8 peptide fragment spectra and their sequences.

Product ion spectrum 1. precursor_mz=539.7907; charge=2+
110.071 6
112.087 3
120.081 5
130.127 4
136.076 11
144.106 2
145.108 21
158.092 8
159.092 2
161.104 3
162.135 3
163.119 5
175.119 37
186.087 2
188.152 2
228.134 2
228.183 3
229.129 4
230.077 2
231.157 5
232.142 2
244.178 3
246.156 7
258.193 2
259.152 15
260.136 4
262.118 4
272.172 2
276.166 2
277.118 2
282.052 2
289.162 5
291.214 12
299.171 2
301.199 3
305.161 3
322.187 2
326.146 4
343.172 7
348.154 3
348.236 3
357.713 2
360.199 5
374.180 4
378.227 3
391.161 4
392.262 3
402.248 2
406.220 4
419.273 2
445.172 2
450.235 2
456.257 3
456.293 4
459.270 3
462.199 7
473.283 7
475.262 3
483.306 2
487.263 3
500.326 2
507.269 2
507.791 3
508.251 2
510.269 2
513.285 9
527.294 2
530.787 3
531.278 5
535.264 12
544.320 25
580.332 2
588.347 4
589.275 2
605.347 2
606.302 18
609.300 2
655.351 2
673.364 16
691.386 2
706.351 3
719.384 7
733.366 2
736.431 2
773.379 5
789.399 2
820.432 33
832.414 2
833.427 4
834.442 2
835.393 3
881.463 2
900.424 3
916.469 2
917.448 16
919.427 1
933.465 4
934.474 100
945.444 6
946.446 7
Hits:
- [iTRAQ4plex]-NFEALNAR, 0.99
Ion assignments: {"175.119": "y1", "246.156": "y2", "360.199": "y3", "473.283": "y4", "544.320": "y5", "673.364": "y6", "820.432": "y7", "259.152": "b1", "406.220": "b2", "535.264": "b3", "606.302": "b4", "719.384": "b5", "833.427": "b6", "158.092": "y1-NH3", "229.129": "y2-NH3", "343.172": "y3-NH3", "456.257": "y4-NH3", "527.294": "y5-NH3", "655.351": "y6-H2O", "589.275": "b4-NH3", "231.157": "a1", "378.227": "a2", "507.269": "a3", "691.386": "a5", "530.787": "precursor-H2O^2", "531.278": "precursor-NH3^2", "299.171": "internal ALN", "348.154": "internal FEA", "112.087": "immonium R-NH3", "120.081": "immonium F", "145.108": "cleaved tag"}

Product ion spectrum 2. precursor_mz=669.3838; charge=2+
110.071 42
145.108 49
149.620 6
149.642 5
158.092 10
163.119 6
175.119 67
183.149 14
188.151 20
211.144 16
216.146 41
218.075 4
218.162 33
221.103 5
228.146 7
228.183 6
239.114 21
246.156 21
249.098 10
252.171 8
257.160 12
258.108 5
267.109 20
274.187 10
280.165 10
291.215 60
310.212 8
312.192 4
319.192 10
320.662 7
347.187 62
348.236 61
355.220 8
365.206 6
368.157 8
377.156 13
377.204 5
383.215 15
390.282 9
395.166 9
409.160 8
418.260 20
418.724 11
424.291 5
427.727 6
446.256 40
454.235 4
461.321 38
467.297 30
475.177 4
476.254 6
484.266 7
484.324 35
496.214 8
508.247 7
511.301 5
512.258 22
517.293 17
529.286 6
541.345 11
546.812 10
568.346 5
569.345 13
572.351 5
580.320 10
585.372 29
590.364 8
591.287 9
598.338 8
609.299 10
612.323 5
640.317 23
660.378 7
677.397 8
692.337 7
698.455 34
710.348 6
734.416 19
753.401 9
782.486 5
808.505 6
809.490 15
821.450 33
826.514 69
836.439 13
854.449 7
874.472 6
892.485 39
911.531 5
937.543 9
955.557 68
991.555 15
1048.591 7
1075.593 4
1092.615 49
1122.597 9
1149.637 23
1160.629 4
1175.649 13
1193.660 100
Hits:
- [iTRAQ4plex]-THEQLTPLVR, 0.99
Ion assignments: {"175.119": "y1", "274.187": "y2", "484.324": "y4", "585.372": "y5", "698.455": "y6", "826.514": "y7", "955.557": "y8", "1092.615": "y9", "546.812": "y9^2", "246.156": "b1", "383.215": "b2", "512.258": "b3", "640.317": "b4", "753.401": "b5", "377.204": "b5^2", "854.449": "b6", "427.727": "b6^2", "476.254": "b7^2", "158.092": "y1-NH3", "257.160": "y2-NH3", "467.297": "y4-NH3", "568.346": "y5-NH3", "808.505": "y7-H2O", "809.490": "y7-NH3", "937.543": "y8-H2O", "1075.593": "y9-NH3", "365.206": "b2-H2O", "836.439": "b6-H2O", "418.724": "b6-H2O^2", "218.162": "a1", "355.220": "a2", "484.266": "a3", "612.323": "a4", "660.378": "precursor-H2O^2", "183.149": "internal PL-CO", "211.144": "internal PL", "239.114": "internal HE-CO", "249.098": "internal HE-H2O", "258.108": "internal EQ", "267.109": "internal HE", "310.212": "internal PLV", "312.192": "internal LTP", "377.156": "internal HEQ-H2O", "395.166": "internal HEQ", "110.071": "immonium H", "145.108": "cleaved tag"}

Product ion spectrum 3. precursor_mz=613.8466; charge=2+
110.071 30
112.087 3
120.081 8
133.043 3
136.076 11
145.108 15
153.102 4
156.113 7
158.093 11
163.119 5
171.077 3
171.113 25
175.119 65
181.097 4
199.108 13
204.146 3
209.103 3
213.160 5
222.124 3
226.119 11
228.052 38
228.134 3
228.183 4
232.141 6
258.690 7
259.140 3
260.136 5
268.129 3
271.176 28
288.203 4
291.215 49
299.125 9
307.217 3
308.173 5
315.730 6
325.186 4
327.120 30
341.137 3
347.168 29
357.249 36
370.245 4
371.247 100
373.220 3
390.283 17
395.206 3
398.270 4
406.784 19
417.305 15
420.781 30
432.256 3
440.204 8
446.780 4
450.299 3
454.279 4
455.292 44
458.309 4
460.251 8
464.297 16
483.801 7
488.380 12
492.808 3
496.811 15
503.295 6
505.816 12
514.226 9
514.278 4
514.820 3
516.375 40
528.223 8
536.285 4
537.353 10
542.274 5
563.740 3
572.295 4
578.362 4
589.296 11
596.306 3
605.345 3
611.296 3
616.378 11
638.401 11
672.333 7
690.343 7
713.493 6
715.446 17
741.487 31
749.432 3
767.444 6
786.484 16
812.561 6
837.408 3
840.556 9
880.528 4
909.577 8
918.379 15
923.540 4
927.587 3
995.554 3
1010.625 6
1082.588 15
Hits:
- [iTRAQ4plex]-SDLETFVK[iTRAQ4plex], 0.99
Ion assignments: {"291.215": "y1", "390.283": "y2", "537.353": "y3", "638.401": "y4", "767.444": "y5", "880.528": "y6", "995.554": "y7", "232.141": "b1", "347.168": "b2", "460.251": "b3", "589.296": "b4", "690.343": "b5", "837.408": "b6", "749.432": "y5-H2O", "672.333": "b5-H2O", "204.146": "a1", "432.256": "a3", "120.081": "immonium F", "145.108": "cleaved tag"}

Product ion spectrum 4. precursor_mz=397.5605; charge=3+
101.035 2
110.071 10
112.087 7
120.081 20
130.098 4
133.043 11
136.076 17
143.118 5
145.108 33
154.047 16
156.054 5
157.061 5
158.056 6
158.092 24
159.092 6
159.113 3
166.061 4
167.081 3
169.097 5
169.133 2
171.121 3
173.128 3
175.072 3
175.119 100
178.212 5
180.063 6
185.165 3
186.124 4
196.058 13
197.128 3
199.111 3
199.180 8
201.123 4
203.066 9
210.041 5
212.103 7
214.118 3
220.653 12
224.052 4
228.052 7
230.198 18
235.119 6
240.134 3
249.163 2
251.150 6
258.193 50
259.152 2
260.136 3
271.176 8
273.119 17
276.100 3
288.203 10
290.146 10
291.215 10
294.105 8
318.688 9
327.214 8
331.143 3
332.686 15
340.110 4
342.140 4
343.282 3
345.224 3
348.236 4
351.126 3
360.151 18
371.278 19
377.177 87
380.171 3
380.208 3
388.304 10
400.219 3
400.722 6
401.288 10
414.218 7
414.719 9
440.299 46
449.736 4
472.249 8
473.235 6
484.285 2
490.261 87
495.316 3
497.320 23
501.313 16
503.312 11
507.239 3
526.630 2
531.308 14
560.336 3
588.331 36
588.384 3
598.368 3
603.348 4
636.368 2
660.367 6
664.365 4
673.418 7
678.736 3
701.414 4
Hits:
- [iTRAQ4plex]-LLC[Carbamidomethyl]GLLSDR, 0.99
Ion assignments: {"175.119": "y1", "290.146": "y2", "377.177": "y3", "490.261": "y4", "603.348": "y5", "660.367": "y6", "258.193": "b1", "371.278": "b2", "531.308": "b3", "588.331": "b4", "701.414": "b5", "158.092": "y1-NH3", "273.119": "y2-NH3", "360.151": "y3-NH3", "472.249": "y4-H2O", "473.235": "y4-NH3", "230.198": "a1", "343.282": "a2", "503.312": "a3", "560.336": "a4", "673.418": "a5", "173.128": "internal LS-CO", "175.072": "internal SD-CO", "201.123": "internal LS", "203.066": "internal SD", "331.143": "internal LC[Carbamidomethyl]G", "112.087": "immonium R-NH3", "133.043": "immonium C(cam)", "145.108": "cleaved tag"}

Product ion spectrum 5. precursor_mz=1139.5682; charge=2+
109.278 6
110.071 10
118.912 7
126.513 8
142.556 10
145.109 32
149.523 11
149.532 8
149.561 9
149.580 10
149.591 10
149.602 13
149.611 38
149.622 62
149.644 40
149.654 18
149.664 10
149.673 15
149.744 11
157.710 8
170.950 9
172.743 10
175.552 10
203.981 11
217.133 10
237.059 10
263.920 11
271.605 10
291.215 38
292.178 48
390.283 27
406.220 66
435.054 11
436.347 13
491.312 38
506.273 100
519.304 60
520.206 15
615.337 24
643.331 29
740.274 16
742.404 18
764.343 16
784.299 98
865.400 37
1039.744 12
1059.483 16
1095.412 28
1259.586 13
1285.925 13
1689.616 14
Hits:
- [iTRAQ4plex]-FNIWGGSLSLGHPFGATGC[Carbamidomethyl]R, 0.90
Ion assignments: {"865.400": "y8", "1059.483": "y10", "1259.586": "y12", "292.178": "b1", "406.220": "b2", "519.304": "b3", "491.312": "a3", "110.071": "immonium H", "145.109": "cleaved tag"}

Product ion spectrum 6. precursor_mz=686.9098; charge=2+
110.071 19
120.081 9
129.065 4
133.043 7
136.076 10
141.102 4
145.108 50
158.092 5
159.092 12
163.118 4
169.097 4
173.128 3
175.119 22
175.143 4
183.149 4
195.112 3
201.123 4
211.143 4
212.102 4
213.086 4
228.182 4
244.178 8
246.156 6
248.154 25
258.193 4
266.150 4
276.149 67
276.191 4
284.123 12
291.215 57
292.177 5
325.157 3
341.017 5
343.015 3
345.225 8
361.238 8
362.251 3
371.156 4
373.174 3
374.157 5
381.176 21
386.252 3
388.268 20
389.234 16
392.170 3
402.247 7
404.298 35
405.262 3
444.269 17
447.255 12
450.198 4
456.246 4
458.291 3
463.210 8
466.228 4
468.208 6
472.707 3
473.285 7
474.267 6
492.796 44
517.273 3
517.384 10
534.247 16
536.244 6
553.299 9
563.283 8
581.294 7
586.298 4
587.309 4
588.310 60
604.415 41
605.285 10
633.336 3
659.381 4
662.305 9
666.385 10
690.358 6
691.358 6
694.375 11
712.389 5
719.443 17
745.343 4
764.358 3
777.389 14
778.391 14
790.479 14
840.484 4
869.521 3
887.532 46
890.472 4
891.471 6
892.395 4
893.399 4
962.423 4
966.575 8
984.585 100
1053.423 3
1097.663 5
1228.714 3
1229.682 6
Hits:
- [iTRAQ4plex]-MIPPADSLLK[iTRAQ4plex], 0.99
Ion assignments: {"291.215": "y1", "404.298": "y2", "517.384": "y3", "604.415": "y4", "719.443": "y5", "790.479": "y6", "887.532": "y7", "444.269": "y7^2", "984.585": "y8", "492.796": "y8^2", "1097.663": "y9", "276.149": "b1", "389.234": "b2", "869.521": "y7-H2O", "966.575": "y8-H2O", "248.154": "a1", "361.238": "a2", "458.291": "a3", "141.102": "internal PA-CO", "169.097": "internal PA", "173.128": "internal SL-CO", "183.149": "internal IP-CO", "195.112": "internal PP", "201.123": "internal SL", "211.143": "internal IP", "266.150": "internal PPA", "284.123": "internal PAD", "371.156": "internal PADS", "381.176": "internal PPAD", "468.208": "internal PPADS", "581.294": "internal PPADSL", "145.108": "cleaved tag"}

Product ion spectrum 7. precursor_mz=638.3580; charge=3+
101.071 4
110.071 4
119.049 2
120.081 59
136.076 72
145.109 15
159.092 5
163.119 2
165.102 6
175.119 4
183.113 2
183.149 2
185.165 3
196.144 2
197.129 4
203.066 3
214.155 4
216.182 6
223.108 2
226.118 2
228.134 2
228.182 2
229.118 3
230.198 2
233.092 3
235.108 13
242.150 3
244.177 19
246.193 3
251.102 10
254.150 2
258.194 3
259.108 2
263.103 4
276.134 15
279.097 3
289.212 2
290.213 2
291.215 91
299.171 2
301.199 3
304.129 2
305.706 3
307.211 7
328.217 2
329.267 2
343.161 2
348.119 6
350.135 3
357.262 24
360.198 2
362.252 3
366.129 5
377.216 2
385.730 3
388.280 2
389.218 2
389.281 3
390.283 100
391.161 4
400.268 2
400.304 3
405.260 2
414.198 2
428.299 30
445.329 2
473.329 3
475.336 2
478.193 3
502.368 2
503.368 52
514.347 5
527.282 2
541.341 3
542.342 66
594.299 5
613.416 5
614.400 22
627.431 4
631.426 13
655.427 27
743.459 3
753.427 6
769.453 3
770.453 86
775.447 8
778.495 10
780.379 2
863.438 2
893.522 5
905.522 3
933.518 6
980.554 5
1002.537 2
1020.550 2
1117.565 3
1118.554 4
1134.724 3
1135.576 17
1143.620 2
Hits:
- [iTRAQ4plex]-VIANLDYSDFQIVK[iTRAQ4plex], 0.99
Ion assignments: {"291.215": "y1", "390.283": "y2", "503.368": "y3", "631.426": "y4", "778.495": "y5", "893.522": "y6", "980.554": "y7", "1143.620": "y8", "244.177": "b1", "357.262": "b2", "428.299": "b3", "542.342": "b4", "655.427": "b5", "770.453": "b6", "933.518": "b7", "1020.550": "b8", "1135.576": "b9", "613.416": "y4-H2O", "614.400": "y4-NH3", "753.427": "b6-NH3", "1002.537": "b8-H2O", "1117.565": "b9-H2O", "1118.554": "b9-NH3", "216.182": "a1", "329.267": "a2", "400.304": "a3", "514.347": "a4", "627.431": "a5", "905.522": "a7", "203.066": "internal SD", "214.155": "internal QI-CO", "223.108": "internal YS-CO", "228.134": "internal NL", "229.118": "internal LD", "233.092": "internal YS-H2O", "235.108": "internal DF-CO", "242.150": "internal QI", "251.102": "internal YS", "263.103": "internal DF", "276.134": "internal FQ", "279.097": "internal DY", "299.171": "internal IAN", "343.161": "internal NLD", "348.119": "internal DYS-H2O", "350.135": "internal SDF", "366.129": "internal DYS", "389.218": "internal FQI", "391.161": "internal DFQ", "414.198": "internal ANLD", "478.193": "internal SDFQ", "101.071": "immonium Q", "120.081": "immonium F", "136.076": "immonium Y", "145.109": "cleaved tag"}

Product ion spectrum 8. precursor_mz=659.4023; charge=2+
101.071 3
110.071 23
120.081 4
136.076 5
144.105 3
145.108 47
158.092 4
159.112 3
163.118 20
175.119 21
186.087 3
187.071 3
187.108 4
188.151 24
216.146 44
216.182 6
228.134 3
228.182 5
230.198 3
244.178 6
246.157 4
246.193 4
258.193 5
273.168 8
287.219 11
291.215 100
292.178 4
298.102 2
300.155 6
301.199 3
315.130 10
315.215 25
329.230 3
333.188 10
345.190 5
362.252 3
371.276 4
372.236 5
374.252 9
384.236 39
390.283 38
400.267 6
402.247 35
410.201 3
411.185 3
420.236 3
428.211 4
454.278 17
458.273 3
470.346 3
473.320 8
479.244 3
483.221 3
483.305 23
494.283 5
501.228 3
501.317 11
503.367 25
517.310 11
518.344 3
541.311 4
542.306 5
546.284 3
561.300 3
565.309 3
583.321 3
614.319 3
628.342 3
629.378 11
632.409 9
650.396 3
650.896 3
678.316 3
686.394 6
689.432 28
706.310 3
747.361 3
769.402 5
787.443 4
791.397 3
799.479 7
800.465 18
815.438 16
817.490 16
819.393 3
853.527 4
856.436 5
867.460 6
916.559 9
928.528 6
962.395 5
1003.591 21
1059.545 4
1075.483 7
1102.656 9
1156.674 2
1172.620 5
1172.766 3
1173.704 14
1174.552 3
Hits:
- [iTRAQ4plex]-AVSVQGELVK[iTRAQ4plex], 0.99
Ion assignments: {"291.215": "y1", "390.283": "y2", "503.367": "y3", "632.409": "y4", "689.432": "y5", "817.490": "y6", "916.559": "y7", "1003.591": "y8", "1102.656": "y9", "216.146": "b1", "315.215": "b2", "402.247": "b3", "501.317": "b4", "629.378": "b5", "686.394": "b6", "815.438": "b7", "928.528": "b8", "799.479": "y6-H2O", "800.465": "y6-NH3", "384.236": "b3-H2O", "483.305": "b4-H2O", "188.151": "a1", "287.219": "a2", "374.252": "a3", "473.320": "a4", "787.443": "a7", "650.396": "precursor-H2O^2", "650.896": "precursor-NH3^2", "158.092": "internal QG-CO", "159.112": "internal VS-CO", "186.087": "internal QG", "187.071": "internal GE", "187.108": "internal VS", "228.134": "internal VQ", "300.155": "internal GEL", "315.130": "internal QGE", "428.211": "internal QGEL", "101.071": "immonium Q", "145.108": "cleaved tag"}

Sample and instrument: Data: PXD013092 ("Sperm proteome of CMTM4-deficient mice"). Sample species: Mus musculus. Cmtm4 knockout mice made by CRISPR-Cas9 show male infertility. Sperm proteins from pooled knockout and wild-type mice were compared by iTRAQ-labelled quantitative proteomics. The sample: material: sperm; itraq mix: Cmtm4 knockout and wild type. Digestion was done with trypsin. Measurements were performed with Q Exactive as the instrument.